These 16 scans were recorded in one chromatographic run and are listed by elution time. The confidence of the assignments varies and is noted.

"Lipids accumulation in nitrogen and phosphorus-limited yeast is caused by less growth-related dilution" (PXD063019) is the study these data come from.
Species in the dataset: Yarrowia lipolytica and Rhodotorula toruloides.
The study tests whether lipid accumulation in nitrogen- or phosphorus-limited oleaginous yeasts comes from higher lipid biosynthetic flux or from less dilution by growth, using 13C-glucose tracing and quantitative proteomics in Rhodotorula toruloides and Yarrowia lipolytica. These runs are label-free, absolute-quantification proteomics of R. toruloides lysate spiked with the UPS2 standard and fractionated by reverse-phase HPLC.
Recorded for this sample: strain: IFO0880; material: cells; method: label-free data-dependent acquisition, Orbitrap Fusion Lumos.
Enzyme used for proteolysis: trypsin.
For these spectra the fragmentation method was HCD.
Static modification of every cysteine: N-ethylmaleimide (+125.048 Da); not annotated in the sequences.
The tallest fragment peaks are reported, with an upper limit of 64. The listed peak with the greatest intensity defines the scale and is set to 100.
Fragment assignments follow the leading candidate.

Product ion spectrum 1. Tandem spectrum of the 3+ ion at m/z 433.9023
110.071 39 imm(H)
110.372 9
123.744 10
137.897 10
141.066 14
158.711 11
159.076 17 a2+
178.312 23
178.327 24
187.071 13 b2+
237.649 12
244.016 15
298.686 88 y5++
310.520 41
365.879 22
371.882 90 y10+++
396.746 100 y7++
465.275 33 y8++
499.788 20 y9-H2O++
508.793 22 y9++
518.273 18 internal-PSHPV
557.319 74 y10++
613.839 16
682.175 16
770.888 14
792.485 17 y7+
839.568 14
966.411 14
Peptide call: ADPSHPVPPARR, probable, 90%
Molecular formula: C56H90N20O16; Calculated mass: 1298.6844 Da

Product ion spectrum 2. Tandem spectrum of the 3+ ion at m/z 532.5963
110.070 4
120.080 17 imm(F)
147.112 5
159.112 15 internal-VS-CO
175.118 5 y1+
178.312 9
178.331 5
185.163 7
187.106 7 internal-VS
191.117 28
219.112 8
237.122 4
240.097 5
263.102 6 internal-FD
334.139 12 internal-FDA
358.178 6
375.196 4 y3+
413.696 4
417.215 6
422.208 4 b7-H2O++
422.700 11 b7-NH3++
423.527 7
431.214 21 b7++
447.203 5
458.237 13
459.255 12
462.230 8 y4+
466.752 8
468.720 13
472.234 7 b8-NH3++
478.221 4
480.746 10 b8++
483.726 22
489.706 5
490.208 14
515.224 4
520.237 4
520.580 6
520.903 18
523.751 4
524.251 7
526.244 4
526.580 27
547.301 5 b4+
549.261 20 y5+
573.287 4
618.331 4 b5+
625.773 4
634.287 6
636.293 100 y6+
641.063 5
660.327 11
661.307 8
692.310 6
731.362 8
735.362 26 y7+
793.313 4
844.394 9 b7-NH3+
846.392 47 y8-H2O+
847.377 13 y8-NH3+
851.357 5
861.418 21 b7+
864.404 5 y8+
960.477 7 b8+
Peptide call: RKFDANEVSSSAER, confident, 99%
Molecular formula: C65H106N22O25; Calculated mass: 1594.7699 Da

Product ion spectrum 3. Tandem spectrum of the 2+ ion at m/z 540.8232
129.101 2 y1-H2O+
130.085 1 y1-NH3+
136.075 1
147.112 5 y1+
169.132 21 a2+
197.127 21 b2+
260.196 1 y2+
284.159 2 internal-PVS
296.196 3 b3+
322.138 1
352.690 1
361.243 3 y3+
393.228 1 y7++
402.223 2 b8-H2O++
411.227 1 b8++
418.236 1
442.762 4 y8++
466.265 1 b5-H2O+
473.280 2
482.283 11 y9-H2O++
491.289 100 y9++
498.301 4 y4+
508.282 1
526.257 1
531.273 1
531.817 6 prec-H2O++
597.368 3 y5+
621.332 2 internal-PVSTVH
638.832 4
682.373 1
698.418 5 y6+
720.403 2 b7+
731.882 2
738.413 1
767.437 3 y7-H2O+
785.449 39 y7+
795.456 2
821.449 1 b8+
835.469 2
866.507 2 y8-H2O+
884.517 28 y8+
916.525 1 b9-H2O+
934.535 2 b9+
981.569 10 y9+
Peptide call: VPVSTVHTIK, confident, 99%
Molecular formula: C49H85N13O14; Calculated mass: 1079.6339 Da

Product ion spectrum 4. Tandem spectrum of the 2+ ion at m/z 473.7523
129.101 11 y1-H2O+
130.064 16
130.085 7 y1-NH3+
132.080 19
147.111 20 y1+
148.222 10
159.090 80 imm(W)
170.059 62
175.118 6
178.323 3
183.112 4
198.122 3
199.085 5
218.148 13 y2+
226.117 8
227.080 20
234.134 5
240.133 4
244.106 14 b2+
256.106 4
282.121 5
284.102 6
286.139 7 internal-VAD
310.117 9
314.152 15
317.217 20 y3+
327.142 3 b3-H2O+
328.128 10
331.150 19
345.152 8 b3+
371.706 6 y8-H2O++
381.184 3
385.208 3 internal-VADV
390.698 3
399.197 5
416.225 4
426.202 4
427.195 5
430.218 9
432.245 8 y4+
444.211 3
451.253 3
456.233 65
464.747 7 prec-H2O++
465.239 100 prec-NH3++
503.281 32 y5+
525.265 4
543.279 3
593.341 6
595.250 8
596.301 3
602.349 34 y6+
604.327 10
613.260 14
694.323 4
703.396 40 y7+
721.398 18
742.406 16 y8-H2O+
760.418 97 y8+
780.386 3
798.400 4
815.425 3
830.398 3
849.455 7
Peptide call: WGTVADVAK, confident, 99%
Molecular formula: C43H67N11O13; Calculated mass: 945.4920 Da

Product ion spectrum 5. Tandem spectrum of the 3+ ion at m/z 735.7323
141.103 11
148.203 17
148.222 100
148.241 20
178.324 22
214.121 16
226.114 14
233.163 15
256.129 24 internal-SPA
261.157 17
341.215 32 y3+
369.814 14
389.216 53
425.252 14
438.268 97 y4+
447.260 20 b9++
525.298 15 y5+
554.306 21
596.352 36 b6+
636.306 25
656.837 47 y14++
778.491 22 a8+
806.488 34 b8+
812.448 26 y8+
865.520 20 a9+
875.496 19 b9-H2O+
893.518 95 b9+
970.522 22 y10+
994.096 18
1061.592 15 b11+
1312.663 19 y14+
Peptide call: AARPVTPISPASSSASVTSPPPK, probable, 90%
Molecular formula: C96H161N27O32; Calculated mass: 2204.1801 Da

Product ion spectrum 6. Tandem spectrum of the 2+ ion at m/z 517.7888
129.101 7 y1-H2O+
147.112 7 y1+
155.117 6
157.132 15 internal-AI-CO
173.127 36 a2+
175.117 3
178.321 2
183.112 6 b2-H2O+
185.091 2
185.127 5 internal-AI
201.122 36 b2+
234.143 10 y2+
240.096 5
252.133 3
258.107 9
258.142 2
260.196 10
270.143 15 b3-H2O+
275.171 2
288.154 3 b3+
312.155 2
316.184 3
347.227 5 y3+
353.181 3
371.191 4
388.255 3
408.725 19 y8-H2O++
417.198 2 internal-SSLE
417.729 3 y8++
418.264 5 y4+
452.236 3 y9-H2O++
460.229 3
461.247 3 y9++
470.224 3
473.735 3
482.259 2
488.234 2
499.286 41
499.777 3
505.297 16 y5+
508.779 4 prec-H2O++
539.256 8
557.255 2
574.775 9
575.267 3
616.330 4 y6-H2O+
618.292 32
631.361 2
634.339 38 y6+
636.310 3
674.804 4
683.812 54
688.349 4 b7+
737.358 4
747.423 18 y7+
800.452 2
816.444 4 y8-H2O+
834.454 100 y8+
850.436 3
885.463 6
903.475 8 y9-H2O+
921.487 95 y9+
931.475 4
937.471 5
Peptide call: ISSLESAISK, confident, 99%
Molecular formula: C44H79N11O17; Calculated mass: 1033.5655 Da

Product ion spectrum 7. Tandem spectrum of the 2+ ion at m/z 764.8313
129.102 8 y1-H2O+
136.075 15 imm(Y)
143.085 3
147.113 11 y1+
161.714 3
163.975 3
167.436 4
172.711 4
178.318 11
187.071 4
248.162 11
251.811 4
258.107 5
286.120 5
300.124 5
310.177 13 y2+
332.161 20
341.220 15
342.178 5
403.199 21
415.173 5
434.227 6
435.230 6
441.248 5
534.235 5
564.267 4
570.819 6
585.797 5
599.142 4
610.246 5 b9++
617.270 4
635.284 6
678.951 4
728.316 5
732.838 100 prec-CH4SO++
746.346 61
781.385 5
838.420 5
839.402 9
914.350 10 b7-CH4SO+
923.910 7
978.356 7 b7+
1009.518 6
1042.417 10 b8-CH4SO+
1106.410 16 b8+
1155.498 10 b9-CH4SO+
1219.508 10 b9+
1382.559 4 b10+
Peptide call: RMEM[+15.9949]ACDQLYK, possible, 45% or RM[+15.9949]EMACDQLYK, possible, 45%
Localization is not certain.

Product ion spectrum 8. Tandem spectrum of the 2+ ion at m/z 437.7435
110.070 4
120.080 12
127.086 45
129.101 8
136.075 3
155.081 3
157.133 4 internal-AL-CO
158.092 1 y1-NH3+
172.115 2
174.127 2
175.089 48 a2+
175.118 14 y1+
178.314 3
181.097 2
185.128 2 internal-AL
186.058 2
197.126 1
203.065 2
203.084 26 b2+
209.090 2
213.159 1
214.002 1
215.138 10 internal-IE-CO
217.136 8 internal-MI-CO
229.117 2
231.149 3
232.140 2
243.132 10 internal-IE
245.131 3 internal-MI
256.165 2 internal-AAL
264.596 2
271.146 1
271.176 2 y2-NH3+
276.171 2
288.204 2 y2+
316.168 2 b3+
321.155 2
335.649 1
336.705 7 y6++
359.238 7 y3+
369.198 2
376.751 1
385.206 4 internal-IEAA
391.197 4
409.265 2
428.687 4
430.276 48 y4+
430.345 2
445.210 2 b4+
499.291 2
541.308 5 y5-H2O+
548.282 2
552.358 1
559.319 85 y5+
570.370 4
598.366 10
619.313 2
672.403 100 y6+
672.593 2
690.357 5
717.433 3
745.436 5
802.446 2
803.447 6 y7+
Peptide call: AMIEAALR, confident, 99%
Molecular formula: C37H67N11O11S; Calculated mass: 873.4742 Da

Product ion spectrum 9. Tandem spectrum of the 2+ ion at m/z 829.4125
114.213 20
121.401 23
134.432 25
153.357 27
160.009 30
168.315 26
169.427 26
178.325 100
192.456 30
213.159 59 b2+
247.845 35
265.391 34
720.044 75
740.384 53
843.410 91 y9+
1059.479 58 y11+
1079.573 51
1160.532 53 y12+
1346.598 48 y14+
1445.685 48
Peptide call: VLVDATSEGGPMSAPAR, probable, 90%
Molecular formula: C69H116N20O25S; Calculated mass: 1656.8141 Da

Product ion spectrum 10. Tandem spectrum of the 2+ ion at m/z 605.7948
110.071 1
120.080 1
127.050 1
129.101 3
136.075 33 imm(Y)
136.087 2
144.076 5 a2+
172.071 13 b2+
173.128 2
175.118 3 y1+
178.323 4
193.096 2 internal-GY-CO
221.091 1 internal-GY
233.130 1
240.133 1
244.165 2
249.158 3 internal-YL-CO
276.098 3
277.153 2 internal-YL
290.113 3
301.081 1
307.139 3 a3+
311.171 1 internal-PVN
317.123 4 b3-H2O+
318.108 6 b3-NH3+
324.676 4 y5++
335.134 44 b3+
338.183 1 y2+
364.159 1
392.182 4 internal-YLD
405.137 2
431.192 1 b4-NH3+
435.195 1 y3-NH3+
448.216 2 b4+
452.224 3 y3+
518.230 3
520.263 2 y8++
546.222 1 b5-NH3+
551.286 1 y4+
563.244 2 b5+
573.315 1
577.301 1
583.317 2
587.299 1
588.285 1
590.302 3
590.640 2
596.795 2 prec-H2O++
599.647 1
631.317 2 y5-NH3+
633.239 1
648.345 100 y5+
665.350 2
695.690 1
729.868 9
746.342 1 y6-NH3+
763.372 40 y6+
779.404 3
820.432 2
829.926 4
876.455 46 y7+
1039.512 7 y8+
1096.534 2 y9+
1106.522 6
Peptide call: NGYLDPVNYR, confident, 99%
Molecular formula: C54H79N15O17; Calculated mass: 1209.5778 Da

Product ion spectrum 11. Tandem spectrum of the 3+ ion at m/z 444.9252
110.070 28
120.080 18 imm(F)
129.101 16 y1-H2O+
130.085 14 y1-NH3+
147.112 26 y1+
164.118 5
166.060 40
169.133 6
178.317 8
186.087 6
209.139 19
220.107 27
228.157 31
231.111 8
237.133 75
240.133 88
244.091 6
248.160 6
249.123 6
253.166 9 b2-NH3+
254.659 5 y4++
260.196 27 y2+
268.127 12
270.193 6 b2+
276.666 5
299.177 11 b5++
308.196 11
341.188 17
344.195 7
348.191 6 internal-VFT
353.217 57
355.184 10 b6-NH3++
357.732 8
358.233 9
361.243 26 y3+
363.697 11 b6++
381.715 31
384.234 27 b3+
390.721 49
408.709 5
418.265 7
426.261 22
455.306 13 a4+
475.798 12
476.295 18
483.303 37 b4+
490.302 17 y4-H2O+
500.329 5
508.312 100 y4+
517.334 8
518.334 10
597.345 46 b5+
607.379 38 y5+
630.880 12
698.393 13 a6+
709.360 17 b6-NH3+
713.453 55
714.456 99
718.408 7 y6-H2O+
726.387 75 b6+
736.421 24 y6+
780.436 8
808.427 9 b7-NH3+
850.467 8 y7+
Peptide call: IRNVNEVFTLK, confident, 99%
Molecular formula: C60H101N17O17; Calculated mass: 1331.7561 Da

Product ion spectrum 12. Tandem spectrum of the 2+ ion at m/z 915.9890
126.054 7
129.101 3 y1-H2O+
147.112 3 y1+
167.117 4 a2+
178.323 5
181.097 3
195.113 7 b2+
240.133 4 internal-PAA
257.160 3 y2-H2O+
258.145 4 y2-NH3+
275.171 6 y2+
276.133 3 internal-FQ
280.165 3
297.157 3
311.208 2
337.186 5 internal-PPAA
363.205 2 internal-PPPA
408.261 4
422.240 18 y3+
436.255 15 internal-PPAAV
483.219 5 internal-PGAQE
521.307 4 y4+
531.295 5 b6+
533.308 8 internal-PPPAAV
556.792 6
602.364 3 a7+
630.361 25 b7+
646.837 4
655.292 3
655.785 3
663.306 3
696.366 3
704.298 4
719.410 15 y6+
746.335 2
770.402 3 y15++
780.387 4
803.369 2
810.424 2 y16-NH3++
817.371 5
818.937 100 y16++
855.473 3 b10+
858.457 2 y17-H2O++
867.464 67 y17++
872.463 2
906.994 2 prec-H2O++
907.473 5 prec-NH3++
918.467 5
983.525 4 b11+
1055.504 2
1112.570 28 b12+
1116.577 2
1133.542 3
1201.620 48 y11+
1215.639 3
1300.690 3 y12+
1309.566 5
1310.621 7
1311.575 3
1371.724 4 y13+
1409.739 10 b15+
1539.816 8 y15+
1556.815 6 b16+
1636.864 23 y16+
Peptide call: PPPPAAVPGAQEPTVFQK, confident, 99%
Molecular formula: C85H131N21O24; Calculated mass: 1829.9676 Da

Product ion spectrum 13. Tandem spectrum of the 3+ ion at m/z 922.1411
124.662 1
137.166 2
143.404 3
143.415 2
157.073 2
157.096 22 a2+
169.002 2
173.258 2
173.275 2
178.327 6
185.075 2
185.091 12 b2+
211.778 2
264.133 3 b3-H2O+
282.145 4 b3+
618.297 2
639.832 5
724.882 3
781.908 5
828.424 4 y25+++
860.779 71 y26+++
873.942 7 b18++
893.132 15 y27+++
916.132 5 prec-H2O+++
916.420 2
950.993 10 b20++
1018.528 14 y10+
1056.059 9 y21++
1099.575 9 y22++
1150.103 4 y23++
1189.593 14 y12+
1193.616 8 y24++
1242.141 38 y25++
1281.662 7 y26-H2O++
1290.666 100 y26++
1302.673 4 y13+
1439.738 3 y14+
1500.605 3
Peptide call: SPPPSTSPLPHVGAHLGNPGTASSFVPR, probable, 90%
Molecular formula: C123H190N36O37; Calculated mass: 2763.4093 Da

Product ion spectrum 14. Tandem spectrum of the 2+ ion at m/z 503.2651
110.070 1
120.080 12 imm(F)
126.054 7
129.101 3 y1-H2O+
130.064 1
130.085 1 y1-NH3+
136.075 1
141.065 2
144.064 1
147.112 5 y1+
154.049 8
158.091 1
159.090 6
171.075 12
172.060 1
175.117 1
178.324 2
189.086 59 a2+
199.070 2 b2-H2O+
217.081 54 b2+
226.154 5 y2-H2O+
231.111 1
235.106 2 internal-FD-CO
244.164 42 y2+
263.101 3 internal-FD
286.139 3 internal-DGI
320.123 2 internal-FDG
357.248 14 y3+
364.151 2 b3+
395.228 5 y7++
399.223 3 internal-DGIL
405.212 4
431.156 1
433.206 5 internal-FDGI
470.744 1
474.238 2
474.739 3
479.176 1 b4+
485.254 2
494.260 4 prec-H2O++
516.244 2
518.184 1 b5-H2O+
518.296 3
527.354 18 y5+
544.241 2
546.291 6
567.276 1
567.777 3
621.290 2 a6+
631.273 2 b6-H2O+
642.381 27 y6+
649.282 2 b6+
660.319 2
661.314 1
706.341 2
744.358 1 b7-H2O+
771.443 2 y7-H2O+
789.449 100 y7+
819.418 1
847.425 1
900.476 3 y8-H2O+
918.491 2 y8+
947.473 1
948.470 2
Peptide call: SEFDGILPK, confident, 99%
Molecular formula: C46H72N10O15; Calculated mass: 1004.5179 Da

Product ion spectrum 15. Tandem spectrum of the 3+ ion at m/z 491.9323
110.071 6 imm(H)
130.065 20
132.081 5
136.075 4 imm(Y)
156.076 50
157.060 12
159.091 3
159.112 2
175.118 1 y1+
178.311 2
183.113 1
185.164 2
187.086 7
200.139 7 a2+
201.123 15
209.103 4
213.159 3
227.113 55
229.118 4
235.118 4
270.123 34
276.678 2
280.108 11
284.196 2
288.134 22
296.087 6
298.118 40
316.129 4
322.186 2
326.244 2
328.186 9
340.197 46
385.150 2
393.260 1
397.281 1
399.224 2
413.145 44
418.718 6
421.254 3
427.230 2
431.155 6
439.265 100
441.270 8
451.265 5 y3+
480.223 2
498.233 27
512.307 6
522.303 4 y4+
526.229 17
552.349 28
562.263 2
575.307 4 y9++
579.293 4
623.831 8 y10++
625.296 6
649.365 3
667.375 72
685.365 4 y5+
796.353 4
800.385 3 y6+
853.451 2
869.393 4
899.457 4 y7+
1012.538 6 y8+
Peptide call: NLPHLVDYAYLR, probable, 90%
Molecular formula: C69H104N18O18; Calculated mass: 1472.7776 Da

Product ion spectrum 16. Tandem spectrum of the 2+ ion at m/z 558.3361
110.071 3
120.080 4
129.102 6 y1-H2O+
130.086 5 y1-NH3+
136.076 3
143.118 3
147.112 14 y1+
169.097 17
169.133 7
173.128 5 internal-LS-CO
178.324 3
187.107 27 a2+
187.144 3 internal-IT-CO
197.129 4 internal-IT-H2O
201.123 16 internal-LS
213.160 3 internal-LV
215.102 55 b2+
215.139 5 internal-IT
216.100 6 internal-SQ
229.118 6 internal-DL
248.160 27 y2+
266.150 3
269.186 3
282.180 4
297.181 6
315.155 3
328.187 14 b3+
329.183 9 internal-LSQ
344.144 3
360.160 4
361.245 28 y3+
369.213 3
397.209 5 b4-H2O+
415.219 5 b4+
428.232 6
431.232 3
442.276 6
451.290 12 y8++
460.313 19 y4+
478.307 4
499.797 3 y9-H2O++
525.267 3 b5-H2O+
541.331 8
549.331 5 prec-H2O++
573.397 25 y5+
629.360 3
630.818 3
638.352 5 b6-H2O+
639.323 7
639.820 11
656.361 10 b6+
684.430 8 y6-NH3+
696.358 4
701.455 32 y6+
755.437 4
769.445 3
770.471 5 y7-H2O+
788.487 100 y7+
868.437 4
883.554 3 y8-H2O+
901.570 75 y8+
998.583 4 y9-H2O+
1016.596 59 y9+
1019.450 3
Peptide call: VDLSQLVITK, confident, 99%
Molecular formula: C50H90N12O16; Calculated mass: 1114.6598 Da